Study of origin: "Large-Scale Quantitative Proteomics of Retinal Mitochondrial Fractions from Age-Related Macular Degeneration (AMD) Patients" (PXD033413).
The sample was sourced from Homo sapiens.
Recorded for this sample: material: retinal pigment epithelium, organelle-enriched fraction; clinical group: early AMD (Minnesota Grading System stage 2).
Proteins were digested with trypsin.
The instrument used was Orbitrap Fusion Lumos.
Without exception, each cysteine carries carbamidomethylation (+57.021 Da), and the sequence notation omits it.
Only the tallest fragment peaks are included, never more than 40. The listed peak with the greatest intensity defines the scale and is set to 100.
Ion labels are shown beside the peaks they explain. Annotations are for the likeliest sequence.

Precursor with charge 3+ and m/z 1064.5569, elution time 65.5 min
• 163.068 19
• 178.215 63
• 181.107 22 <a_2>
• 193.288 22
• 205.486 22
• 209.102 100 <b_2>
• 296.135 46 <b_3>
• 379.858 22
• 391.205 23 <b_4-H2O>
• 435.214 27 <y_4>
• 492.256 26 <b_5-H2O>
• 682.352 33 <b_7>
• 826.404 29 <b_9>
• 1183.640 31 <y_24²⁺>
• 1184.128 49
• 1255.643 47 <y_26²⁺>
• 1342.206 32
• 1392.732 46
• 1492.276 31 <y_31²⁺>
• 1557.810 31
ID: AHSLTTAGSPNLAAGTSSPIRPVSSPVLSSSNK - uncertain, 60%